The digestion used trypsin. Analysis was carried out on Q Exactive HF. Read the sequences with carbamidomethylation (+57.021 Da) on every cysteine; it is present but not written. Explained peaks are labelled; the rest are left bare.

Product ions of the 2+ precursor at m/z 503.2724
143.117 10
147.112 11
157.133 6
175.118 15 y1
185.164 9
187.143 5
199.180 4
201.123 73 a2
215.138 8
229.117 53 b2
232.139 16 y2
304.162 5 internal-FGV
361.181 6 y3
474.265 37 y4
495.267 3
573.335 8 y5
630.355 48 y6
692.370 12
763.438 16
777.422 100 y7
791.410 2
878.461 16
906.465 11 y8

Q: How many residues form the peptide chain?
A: Residue count: 9.

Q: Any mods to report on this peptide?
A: No modification to report.

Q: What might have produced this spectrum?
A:
1. VEFGVIEGR, 99%

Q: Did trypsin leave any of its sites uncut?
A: Zero missed sites.

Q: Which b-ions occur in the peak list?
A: b2.